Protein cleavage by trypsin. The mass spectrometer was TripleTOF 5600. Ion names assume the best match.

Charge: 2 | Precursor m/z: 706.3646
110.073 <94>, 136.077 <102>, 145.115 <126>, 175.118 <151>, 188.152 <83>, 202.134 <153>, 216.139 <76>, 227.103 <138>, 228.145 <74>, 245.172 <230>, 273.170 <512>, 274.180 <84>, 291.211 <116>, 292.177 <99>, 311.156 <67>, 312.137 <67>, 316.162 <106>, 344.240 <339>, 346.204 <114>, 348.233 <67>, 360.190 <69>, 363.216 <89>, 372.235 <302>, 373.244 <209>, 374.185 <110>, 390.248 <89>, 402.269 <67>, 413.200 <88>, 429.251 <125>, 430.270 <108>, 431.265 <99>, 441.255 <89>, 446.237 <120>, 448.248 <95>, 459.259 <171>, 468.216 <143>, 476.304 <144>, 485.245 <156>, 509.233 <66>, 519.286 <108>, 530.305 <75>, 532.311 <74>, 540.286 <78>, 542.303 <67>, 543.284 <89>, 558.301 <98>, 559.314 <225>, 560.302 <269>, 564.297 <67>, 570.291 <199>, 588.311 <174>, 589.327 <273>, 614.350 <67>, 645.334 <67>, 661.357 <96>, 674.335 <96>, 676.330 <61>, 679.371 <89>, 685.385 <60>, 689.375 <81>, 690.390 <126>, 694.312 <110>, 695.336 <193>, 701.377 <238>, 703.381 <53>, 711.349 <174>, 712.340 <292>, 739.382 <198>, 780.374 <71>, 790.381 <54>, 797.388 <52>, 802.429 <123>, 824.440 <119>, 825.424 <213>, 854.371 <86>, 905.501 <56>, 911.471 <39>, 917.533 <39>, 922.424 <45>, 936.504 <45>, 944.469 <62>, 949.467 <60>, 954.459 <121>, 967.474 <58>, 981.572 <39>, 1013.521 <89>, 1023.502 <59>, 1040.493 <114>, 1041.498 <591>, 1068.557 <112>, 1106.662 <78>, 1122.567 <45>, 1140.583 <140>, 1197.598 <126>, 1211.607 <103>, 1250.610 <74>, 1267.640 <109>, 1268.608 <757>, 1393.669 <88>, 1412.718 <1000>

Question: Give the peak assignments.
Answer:
y1 +R	175.118
y3 +FY	485.245
y5 +PE	711.349
y6 +L	824.440
y8 +SE	1040.493
y9++ +V	570.291
b1 +(itraq4)-G	202.134
b2 +A	273.170
b3 +V	372.235
b5 +SE	588.311
y3-NH3	468.216
y5-NH3	694.312
y9-NH3	1122.567
b4-H2O	441.255
a2	245.172
a3	344.240
immonium Y	136.077

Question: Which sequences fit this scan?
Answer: (itraq4)-GAVSELPEFYR
Match confidence: 0.99

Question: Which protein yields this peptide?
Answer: GTPase Der (der, B5EJF7), residues 125 to 135.

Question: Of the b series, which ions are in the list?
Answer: b1, b2, b3 and b5.

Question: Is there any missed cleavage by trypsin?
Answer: None were missed.

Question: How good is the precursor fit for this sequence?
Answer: The error is -8.4 ppm relative to the theoretical m/z of 706.3705.